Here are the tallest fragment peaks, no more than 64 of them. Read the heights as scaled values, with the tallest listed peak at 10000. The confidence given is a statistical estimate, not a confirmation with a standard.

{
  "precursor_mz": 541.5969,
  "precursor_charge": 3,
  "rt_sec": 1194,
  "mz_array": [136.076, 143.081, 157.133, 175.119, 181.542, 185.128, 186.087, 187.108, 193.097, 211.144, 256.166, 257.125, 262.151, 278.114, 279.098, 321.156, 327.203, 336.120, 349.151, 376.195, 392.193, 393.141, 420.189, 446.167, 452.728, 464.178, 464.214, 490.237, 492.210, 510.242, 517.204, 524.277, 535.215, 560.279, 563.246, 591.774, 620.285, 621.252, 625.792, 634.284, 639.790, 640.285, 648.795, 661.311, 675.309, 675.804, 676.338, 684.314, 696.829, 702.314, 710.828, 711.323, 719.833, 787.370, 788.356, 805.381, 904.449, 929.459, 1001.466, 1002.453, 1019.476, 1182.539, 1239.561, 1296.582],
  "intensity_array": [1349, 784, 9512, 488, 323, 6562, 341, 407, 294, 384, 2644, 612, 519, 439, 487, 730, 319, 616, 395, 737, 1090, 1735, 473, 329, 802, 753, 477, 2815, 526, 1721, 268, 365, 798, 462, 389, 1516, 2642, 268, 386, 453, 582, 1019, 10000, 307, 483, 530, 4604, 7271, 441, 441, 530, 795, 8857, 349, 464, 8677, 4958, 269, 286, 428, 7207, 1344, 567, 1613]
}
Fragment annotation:
immonium Y: 136.076
AA internal: 143.081
a(2): 157.133
y(1): 175.119
b(2): 185.128
AGG internal: 186.087
b(3): 256.166
AAGG internal: 257.125
y(2): 262.151
GGY internal: 278.114
YD internal: 279.098
b(4): 327.203
GYD internal: 336.120
AGGY internal: 349.151
y(3): 376.195
GGYD internal: 393.141
y(7)^2: 452.728
y(4): 490.237
y(8)^2: 510.242
y(9)^2: 591.774
y(10)^2: 620.285
y(11)-H2O^2: 639.790
y(11)-NH3^2: 640.285
y(11)^2: 648.795
y(12)-H2O^2: 675.309
y(12)-NH3^2: 675.804
y(5): 676.338
y(12)^2: 684.314
y(13)-H2O^2: 710.828
y(13)-NH3^2: 711.323
y(13)^2: 719.833
y(6)-H2O: 787.370
y(6)-NH3: 788.356
y(6): 805.381
y(7): 904.449
y(8)-H2O: 1001.466
y(8)-NH3: 1002.453
y(8): 1019.476
y(9): 1182.539
y(10): 1239.561
y(11): 1296.582
Rank 1: ALAAGGYDVEK(cm)NNSR 0.75
Measured neutral mass: 1621.769 Da

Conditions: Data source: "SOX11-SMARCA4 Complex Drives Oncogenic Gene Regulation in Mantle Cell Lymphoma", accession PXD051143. Sample: Homo sapiens. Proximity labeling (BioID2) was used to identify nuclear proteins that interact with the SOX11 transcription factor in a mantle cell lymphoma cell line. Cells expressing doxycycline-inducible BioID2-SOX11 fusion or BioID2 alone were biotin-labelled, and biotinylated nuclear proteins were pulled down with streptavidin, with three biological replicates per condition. Sample details: strain: JVM2; material: nuclear protein extract; genotype: BioID2-SOX11 fusion; treatment: doxycycline 0.1 ug/mL and biotin 50 uM; time: 24 h; extract: streptavidin pull-down of biotinylated proteins. Protein cleavage by trypsin. Instrument and fragmentation method: Orbitrap Fusion Lumos, HCD.